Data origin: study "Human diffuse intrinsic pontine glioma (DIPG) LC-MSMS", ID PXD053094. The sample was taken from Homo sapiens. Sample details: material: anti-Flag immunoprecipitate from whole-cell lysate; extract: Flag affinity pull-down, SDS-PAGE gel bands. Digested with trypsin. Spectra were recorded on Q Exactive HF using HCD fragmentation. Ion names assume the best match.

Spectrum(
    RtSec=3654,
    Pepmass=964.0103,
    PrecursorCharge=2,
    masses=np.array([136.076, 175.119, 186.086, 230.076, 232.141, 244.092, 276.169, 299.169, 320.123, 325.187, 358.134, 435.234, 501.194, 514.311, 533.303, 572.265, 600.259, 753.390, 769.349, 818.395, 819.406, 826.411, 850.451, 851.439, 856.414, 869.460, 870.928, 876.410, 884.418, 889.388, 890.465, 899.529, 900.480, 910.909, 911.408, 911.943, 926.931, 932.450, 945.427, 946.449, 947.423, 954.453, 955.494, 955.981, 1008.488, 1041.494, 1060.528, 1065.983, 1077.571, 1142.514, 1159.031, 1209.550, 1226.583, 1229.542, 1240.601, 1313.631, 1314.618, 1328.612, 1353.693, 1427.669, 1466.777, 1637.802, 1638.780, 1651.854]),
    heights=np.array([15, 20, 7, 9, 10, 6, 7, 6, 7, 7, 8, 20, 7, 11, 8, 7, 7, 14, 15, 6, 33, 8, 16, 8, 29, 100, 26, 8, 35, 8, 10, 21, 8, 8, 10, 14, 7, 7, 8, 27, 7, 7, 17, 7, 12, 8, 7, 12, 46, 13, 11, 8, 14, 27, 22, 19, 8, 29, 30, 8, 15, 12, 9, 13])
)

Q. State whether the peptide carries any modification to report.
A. Yes, it bears dioxidation on M7.

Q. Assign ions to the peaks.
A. 533.303 = y5; 753.390 = y7; 1077.571 = y10; 1240.601 = y11; 1353.693 = y12; 1466.777 = y13; 1651.854 = y15; 826.411 = y15++; 890.465 = y16++; 276.169 = b2; 850.451 = b7; 1060.528 = y10-NH3; 818.395 = b15-NH3++; 955.494 = p-NH3++; 299.169 = int. GQI; 325.187 = int. PNI; 136.076 = immonium Y

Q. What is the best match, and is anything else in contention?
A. FKGQILM(+31.99)PNIGYGSNKK - probable, 90%

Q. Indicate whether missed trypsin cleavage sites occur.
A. Missed cleavage count: 2; located after K2 and K16.

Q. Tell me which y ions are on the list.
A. y5, y7, y10, y11, y12, y13, y15 and y16.

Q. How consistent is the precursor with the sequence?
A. The calculated m/z comes out at 964.0089, for an error of +1.4 ppm.

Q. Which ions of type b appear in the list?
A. b2 and b7.